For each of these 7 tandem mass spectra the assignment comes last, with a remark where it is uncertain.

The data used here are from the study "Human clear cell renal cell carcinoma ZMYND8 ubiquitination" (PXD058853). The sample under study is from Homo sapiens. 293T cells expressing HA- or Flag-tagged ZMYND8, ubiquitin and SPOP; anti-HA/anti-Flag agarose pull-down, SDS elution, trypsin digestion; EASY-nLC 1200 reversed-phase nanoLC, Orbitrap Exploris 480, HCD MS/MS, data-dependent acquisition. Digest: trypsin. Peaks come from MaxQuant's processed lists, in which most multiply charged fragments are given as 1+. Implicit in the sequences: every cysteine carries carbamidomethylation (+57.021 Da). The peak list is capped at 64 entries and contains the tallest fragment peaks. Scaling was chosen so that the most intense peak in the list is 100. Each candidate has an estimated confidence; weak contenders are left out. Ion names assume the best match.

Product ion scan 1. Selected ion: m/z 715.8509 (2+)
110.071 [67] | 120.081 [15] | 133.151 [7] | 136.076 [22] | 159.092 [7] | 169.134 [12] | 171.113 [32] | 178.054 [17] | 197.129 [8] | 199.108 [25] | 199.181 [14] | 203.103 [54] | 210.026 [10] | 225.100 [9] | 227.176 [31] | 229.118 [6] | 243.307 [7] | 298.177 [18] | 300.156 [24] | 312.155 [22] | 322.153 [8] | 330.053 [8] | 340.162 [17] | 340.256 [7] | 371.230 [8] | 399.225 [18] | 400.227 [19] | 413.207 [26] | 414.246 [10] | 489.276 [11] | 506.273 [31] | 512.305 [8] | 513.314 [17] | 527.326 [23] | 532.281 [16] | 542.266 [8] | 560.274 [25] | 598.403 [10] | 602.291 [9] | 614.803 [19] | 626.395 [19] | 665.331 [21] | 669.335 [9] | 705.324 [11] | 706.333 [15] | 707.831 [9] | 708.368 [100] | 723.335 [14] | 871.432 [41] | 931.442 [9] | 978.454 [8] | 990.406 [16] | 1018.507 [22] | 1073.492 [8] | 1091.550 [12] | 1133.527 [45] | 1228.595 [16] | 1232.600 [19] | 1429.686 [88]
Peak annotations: imm. H (110.07) | imm. F (120.08) | imm. Y (136.08) | internal-PV-CO (169.13) | a2 (171.11) | internal-PV (197.13) | b2 (199.11) | y2 (203.10) | b3 (298.18) | internal-PVD (312.16) | y3-H2O (322.15) | y3 (340.16) | b4 (413.21) | y5-H2O (506.27) | a5 (532.28) | b5-H2O (542.27) | b5 (560.27) | b11++ (614.80) | y12++ (665.33) | b6-H2O (705.32) | y7 (708.37) | b6 (723.34) | y8 (871.43) | b9 (978.45) | y9 (1018.51) | b10 (1091.55) | y10 (1133.53) | b11 (1228.60) | y11 (1232.60)
Possible identities: {"TPVDFYPSALHPS": 0.99}
PTMs: none
Cleavages seen: 9 of 12
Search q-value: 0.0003
Protein: Protein PRRC2B (PRRC2B, Q5JSZ5)
Neutral mass: 1429.687 Da

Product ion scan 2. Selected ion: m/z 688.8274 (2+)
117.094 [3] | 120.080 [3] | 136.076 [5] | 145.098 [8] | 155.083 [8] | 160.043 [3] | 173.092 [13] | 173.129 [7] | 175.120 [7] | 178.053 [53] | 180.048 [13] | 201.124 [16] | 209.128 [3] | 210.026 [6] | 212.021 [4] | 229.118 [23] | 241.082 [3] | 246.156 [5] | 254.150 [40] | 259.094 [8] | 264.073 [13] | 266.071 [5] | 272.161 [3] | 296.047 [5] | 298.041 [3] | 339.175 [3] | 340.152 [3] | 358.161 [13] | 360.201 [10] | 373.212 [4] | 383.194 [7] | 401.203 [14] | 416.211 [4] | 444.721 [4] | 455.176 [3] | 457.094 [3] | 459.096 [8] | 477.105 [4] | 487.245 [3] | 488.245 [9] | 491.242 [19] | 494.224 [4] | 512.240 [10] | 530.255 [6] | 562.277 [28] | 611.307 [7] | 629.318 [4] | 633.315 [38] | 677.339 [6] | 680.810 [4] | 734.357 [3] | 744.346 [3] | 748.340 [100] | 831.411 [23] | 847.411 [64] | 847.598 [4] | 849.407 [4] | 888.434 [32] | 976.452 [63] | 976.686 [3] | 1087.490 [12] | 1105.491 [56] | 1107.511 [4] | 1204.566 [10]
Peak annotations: y1 (175.12) | internal-ID-CO (201.12) | internal-ID (229.12) | b3-H2O (254.15) | b3 (272.16) | internal-EID-H2O (340.15) | internal-EID (358.16) | b4-H2O (383.19) | b4 (401.20) | y4 (562.28) | b6-H2O (611.31) | b6 (629.32) | y5 (633.32) | b7 (744.35) | y6 (748.34) | y8 (976.45) | y9-H2O (1087.49) | y9 (1105.49)
Possible identities: {"LASEIDDALNCR": 0.60}
Neutral mass: 1375.640 Da

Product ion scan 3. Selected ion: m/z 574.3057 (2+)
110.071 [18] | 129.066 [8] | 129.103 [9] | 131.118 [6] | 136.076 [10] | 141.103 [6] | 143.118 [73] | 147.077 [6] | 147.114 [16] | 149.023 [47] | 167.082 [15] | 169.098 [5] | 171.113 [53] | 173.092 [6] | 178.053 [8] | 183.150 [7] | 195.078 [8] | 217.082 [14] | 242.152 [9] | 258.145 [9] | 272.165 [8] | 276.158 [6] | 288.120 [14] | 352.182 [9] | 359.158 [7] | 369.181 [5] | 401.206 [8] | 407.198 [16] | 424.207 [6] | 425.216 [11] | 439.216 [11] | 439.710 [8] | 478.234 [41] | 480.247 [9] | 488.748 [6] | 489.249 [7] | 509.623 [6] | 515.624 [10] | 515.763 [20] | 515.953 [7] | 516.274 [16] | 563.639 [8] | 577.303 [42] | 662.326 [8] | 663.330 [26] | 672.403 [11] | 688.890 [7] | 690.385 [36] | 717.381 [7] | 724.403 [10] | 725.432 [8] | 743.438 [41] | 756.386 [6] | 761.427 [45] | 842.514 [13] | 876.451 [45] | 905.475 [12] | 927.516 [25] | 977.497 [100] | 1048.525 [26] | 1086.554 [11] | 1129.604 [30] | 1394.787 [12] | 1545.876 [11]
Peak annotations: y1-H2O (129.10) | a2 (143.12) | y1 (147.11) | b2 (171.11) | internal-AT (173.09) | internal-TD (217.08) | y2-H2O (258.15) | b3 (272.17) | y2 (276.16) | internal-ATD (288.12) | internal-ATDA (359.16) | b4-H2O (369.18) | internal-TDAL (401.21) | y3 (407.20) | y4 (478.23) | y9-H2O++ (480.25) | y9++ (489.25) | y10-H2O++ (515.76) | y5 (577.30) | y6 (690.39) | y7 (761.43) | y8 (876.45) | y9 (977.50) | y10 (1048.53)
Possible identities: {"VATDALVAMEK": 0.99}
PTMs: none
Cleavages seen: 10 of 10
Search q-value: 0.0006
Protein: RNA-splicing ligase RtcB homolog (RTCB, Q9Y3I0)
Neutral mass: 1146.597 Da

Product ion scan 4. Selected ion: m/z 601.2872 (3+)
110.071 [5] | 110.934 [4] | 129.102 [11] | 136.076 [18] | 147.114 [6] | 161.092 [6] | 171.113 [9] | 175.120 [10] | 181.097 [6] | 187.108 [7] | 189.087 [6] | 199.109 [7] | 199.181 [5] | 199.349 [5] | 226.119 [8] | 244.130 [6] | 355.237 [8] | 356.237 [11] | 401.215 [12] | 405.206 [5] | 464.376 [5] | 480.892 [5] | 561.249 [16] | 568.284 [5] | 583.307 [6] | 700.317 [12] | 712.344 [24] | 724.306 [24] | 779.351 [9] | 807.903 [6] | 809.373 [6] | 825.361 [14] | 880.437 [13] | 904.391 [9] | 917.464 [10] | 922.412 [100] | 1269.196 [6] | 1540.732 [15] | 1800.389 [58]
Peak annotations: imm. Y (136.08) | internal-PT-CO (171.11) | y1 (175.12) | internal-PT-H2O (181.10) | internal-PT (199.11) | b2-H2O (226.12) | b2 (244.13) | y3 (401.22) | b7++ (405.21) | y4 (561.25) | b5 (583.31) | b6 (712.34) | y5 (724.31) | y6 (825.36) | b8 (880.44) | y7-H2O (904.39) | y7 (922.41) | y13-H2O (1540.73)
Possible identities: {"DKPLEEPAPTYCPER": 0.99}
PTMs: only the fixed ones
Cleavages seen: 10 of 14
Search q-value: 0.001
Protein: Probable ATP-dependent RNA helicase DHX37 (DHX37, Q8IY37)
Neutral mass: 1800.840 Da

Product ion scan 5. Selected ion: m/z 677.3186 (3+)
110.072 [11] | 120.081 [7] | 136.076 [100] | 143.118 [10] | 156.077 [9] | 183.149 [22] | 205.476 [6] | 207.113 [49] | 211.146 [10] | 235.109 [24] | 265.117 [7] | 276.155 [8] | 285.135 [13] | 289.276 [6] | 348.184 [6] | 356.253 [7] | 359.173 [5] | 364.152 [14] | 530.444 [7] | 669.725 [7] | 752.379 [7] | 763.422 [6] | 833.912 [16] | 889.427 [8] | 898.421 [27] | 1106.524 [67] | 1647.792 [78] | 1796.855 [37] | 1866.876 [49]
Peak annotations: imm. H (110.07) | imm. F (120.08) | imm. Y (136.08) | a2 (207.11) | b2 (235.11) | y2 (276.16) | internal-FH (285.14) | b3 (364.15) | y12++ (752.38) | y13++ (833.91) | y14-H2O++ (889.43) | y14++ (898.42) | y9 (1106.52) | y15 (1866.88)
Possible identities: {"YAEYIFHPMDLCTLEK": 0.90}
PTMs: only the fixed ones
Cleavages seen: 6 of 15
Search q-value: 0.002
Protein: MYND-type zinc finger-containing chromatin reader ZMYND8 (ZMYND8, Q9ULU4)
Neutral mass: 2028.934 Da

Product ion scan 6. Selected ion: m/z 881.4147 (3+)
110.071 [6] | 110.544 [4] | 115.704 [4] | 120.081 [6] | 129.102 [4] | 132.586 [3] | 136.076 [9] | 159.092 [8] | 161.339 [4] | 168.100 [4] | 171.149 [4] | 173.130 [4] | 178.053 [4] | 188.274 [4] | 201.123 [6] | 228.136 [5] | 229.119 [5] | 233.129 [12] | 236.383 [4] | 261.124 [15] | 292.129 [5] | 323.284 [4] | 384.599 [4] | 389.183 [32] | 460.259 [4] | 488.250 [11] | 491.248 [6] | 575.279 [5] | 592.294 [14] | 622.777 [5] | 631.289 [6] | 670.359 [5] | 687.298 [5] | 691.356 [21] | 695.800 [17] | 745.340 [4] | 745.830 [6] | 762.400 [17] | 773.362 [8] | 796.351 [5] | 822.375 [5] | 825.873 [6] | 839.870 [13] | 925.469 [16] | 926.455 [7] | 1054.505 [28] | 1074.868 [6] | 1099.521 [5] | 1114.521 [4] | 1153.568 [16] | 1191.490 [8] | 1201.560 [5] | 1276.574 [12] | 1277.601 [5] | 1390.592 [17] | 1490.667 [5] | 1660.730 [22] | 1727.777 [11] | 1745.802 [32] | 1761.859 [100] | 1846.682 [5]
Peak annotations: imm. H (110.07) | imm. F (120.08) | y1-H2O (129.10) | imm. Y (136.08) | y4 (491.25) | y5 (592.29) | y6 (691.36) | b12++ (695.80) | b13++ (745.34) | y7 (762.40) | y8 (925.47) | y9 (1054.51) | y10 (1153.57) | b12 (1390.59)
Possible identities: {"FDLVYHNEN[Deamidated]GAEVVEYAVTQESK": 0.75, "FDLVYHN[Deamidated]ENGAEVVEYAVTQESK": 0.15}
Localization is not certain.
Protein: Coilin (COIL, P38432)
Neutral mass: 2641.222 Da

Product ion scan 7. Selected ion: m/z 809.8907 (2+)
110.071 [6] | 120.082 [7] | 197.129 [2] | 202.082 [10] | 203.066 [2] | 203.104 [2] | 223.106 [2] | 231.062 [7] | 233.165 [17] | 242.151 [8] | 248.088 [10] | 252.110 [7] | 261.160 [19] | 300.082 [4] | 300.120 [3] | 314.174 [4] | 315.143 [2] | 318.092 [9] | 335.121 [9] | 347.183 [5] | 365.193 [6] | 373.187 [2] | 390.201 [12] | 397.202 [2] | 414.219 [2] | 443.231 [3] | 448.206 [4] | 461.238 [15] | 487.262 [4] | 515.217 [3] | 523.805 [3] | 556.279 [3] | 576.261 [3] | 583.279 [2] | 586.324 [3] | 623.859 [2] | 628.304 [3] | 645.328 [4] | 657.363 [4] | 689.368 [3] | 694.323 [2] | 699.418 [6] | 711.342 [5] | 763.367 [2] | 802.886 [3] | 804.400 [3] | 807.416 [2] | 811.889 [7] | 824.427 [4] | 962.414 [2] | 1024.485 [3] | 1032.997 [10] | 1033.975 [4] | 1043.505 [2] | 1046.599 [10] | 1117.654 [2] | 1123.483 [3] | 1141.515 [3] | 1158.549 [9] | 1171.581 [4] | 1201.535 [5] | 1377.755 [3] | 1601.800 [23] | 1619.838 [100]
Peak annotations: imm. F (120.08) | y2-NH3 (231.06) | a2 (233.17) | y2 (248.09) | b2 (261.16) | internal-LEA (314.17) | y3-NH3 (318.09) | y3 (335.12) | b3 (390.20) | b4-H2O (443.23) | y4 (448.21) | b4 (461.24) | y5 (576.26) | b6 (657.36) | y9 (962.41) | b10 (1043.51) | y11-NH3 (1141.52) | y11 (1158.55) | b11 (1171.58)
Possible identities: {"FLEAPVSGNQQLSND": 0.99}
PTMs: none
Cleavages seen: 8 of 14
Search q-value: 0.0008
Protein: Cytokine-like nuclear factor N-PAC (GLYR1, Q49A26)
Neutral mass: 1617.767 Da